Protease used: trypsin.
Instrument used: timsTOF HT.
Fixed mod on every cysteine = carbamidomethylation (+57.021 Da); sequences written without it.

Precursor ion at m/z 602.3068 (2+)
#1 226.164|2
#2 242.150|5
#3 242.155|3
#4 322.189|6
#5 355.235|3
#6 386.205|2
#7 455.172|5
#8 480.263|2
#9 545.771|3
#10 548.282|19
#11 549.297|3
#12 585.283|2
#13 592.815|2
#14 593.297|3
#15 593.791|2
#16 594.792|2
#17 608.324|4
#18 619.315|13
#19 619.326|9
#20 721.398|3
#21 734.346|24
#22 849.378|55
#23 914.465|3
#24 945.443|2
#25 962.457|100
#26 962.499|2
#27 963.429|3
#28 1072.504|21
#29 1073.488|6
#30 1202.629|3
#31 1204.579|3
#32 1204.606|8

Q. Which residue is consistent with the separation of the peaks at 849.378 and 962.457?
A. The difference is 113.079, which corresponds to leucine or isoleucine (L/I), residue mass 113.084.

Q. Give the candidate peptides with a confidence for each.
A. LQLDDAPEFR
Confidence: 99%
Lower-ranked matches: none

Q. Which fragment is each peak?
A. b2 = 242.150, y2 = 322.189, b3 = 355.235, y9++ = 545.771, y4 = 548.282, b5 = 585.283, precursor-H2O++ = 593.297, precursor-NH3++ = 593.791, y5 = 619.315, y6 = 734.346, y7 = 849.378, y8-NH3 = 945.443, y8 = 962.457, y9-H2O = 1072.504, y9-NH3 = 1073.488

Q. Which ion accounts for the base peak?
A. m/z 962.457 corresponds to y8, i.e. the last 8 residues (LDDAPEFR), charge 1+.

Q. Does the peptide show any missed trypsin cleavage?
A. Missed cleavages: none.

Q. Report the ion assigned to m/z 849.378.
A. The peak at m/z 849.378 is assigned to y7, which represents the last 7 residues (DDAPEFR), charge 1+.

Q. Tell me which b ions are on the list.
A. b2, b3 and b5.